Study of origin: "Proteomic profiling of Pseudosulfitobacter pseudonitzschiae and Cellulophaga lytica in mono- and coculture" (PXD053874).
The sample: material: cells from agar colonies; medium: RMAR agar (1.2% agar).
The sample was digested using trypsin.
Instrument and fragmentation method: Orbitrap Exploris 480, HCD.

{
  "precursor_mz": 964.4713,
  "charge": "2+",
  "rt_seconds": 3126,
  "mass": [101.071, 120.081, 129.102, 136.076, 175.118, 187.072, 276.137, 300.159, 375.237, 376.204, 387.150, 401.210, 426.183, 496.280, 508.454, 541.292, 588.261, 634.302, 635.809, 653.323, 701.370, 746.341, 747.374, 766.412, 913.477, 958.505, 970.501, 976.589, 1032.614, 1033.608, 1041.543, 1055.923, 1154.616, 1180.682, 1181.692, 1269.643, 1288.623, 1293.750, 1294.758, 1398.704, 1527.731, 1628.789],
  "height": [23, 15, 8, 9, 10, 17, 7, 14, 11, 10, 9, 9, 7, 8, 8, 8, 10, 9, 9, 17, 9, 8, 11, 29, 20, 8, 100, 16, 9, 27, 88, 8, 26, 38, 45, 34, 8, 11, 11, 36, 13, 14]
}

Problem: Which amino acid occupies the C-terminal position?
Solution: Arginine (R)

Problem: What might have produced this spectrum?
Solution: GEITEEDLAGFLYDSLR, secure, 99%

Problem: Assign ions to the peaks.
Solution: 175.118: y1+; 375.237: y3+; 653.323: y5+; 766.412: y6+; 913.477: y7+; 970.501: y8+; 1041.543: y9+; 1154.616: y10+; 1269.643: y11+; 1398.704: y12+; 1527.731: y13+; 1628.789: y14+; 187.072: b2+; 300.159: b3+; 401.210: b4+; 276.137: internal-AGF; 120.081: imm F; 136.076: imm Y

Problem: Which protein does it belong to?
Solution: Beta-lactamase domain protein (Celly_3271, F0RF71, Cellulophaga lytica), residues 150 to 166.

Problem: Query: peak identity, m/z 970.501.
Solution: That peak, m/z 970.501, is y8+: the last 8 residues (GFLYDSLR), charge 1+.